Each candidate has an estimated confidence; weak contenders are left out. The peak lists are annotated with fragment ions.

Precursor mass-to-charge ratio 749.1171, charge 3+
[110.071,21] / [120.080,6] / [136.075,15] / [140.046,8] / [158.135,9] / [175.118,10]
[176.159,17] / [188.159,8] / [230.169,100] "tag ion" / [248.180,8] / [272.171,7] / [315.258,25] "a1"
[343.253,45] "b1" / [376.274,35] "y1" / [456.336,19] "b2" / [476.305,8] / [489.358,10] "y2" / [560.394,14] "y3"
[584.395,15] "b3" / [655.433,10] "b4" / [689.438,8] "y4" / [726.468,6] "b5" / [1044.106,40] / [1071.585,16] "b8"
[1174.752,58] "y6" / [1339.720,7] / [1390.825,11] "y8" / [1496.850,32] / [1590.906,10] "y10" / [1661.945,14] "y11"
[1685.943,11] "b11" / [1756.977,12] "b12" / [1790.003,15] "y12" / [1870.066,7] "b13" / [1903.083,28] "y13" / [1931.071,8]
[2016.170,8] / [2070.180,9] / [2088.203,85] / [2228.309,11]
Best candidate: [TMT6plex]-IIQAAETDK[TMT6plex]QEALK[TMT6plex] (99%)
Modifications: a TMT 6/10/11-plex tag on the N-terminus, a TMT 6/10/11-plex tag on K9 and a TMT 6/10/11-plex tag on K14; Share of listed intensity explained: 60%; Bonds covered: 11 of 13; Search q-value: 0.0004; Observed mass: 2244.329 Da; Order not fixed by the main ion series: T7-D8, K9-Q10

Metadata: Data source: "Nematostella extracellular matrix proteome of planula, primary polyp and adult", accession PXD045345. Source species: Nematostella vectensis. Recorded for this sample: material: decellularized mesoglea (extracellular matrix). The digest was prepared with trypsin. The measurements were made on Q Exactive.